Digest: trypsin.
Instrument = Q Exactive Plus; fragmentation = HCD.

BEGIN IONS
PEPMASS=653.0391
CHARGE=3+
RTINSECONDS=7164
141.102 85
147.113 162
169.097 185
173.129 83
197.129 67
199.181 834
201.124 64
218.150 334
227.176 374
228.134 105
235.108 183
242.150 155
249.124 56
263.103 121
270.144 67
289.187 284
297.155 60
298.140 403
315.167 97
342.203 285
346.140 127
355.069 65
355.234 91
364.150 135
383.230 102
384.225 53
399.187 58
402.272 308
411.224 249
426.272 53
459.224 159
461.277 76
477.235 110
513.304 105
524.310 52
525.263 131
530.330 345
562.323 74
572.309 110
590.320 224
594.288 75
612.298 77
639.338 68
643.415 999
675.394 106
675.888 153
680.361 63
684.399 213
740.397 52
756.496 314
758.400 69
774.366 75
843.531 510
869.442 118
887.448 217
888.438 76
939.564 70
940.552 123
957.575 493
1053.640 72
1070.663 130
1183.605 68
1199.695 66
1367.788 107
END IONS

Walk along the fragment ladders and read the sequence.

Precursor record: m/z 653.0391 | charge 3+ | neutral mass 1956.095 Da.

y series, read from the C-terminus, starting from water plus a proton (19.018):
y1 147.113: +128.095 = K
y2 218.150: +71.037 = A
y3 289.187: +71.037 = A
y4 402.272: +113.085 = L/I
y5 530.330: +128.058 = Q
y6 643.415: +113.085 = L/I
y7 756.496: +113.081 = L/I
y8 843.531: +87.035 = S
y9 957.575: +114.044 = N
y10 1070.663: +113.088 = L/I
y11 1199.695: +129.032 = E
y13 1367.788: +168.093 = a mass that would fit A + P
Whole peptide (MH+) minus the last y ion: 589.31 = a gap, left open

b series, reading in from the N-terminus, initial value a proton (1.007):
b2 227.176: +226.169 = a mass that would fit L/I + L/I
b3 342.203: +115.027 = D
b5 590.320: +248.117 = a mass that would fit F + T
b ion 887.448: +297.128 = a gap, left open

Combined: <gap 226.169>D<gap 248.117><gap 168.093>ELNSLLQLAAK. These steps give only the mass of each gap. Mass does not tell L from I, so L stands for either.

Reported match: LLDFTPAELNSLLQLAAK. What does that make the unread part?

Gap 226.169 -> LL (226.168)
Gap 248.117 -> FT (248.116)
Gap 168.093 -> PA (168.090)
Total: 1956.093 Da calculated, 1956.095 Da from the precursor.

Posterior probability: 99%
Annotated peaks: int. PA-CO (141.102), y1 (147.113), int. PA (169.097), a2 (199.181), y2-NH3 (201.124), y2 (218.150), b2 (227.176), int. LN (228.134), int. DF-CO (235.108), int. LQ (242.150), int. FT (249.124), int. DF (263.103), int. TPA (270.144), y3 (289.187), int. LNS-H2O (297.155), int. PAE (298.140), int. LNS (315.167), b3 (342.203), int. DFT-H2O (346.140), int. LLQ (355.234), int. DFT (364.150), int. QLAA (384.225), int. TPAE (399.187), y4 (402.272), int. PAEL (411.224), int. LQLA (426.272), int. LDFT (477.235), y5-NH3 (513.304), int. PAELN (525.263), y5 (530.330), a5 (562.323), b5-H2O (572.309), b5 (590.320), int. PAELNS (612.298), y6 (643.415), y13-H2O^2 (675.394), y13-NH3^2 (675.888), y13^2 (684.399), b7-H2O (740.397), y7 (756.496), y8 (843.531), b8-H2O (869.442), b8 (887.448), y9-H2O (939.564), y9-NH3 (940.552), y9 (957.575), y10-NH3 (1053.640), y10 (1070.663), b11-H2O (1183.605), y11 (1199.695), y13 (1367.788)